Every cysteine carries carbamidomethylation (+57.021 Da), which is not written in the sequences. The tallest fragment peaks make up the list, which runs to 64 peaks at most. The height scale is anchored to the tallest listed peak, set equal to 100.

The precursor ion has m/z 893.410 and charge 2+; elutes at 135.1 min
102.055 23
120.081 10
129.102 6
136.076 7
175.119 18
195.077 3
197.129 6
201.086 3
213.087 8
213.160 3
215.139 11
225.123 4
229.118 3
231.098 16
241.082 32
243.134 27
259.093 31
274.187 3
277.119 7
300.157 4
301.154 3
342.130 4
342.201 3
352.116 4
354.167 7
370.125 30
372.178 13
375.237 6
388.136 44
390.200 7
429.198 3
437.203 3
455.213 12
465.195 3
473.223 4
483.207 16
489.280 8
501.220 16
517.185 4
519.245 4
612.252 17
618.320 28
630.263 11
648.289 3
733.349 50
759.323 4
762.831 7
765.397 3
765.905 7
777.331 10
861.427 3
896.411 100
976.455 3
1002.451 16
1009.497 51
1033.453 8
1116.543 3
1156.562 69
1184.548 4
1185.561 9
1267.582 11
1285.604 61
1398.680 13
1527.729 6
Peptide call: EEEIEFLYN(deam)ENTVR
How sure: 99%
Modifications: deamidation on N9
Formula: C78H116N18O30
Share of listed intensity explained: 83%
Bond coverage: 12 of 13
From protein: Isoleucine--tRNA ligase, cytoplasmic (IARS1, P41252)
Location: 673-686
Neutral mass: 1784.805 Da
Order taken from the database: none
Fragment annotation: 896.411 (y7), 1156.562 (y9), 1285.604 (y10), 1009.497 (y8), 733.349 (y6), 388.136 (b3), 241.082 (b2-H2O), 259.093 (b2), 370.125 (b3-H2O), 618.320 (y5), 243.134 (internal-EI), 102.055 (a1), 175.119 (y1), 612.252 (b5-H2O), 231.098 (a2), 483.207 (b4-H2O), 501.220 (b4), 1398.680 (y11), 372.178 (internal-EEI), 215.139 (internal-EI-CO), 630.263 (b5), 120.081 (imm. F), 777.331 (b6), 489.280 (y4), 390.200 (internal-IEF), 277.119 (internal-EF), 136.076 (imm. Y), 354.167 (internal-EEI-H2O), 375.237 (y3), 1527.729 (y12), 473.223 (a4), 519.245 (internal-EIEF), 225.123 (internal-EI-H2O), 759.323 (b6-H2O), 274.187 (y2)

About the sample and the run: Species of origin: Homo sapiens. Conditions of this sample: material: cell line. The proteins underwent trypsin digestion. The data were collected using HCD fragmentation.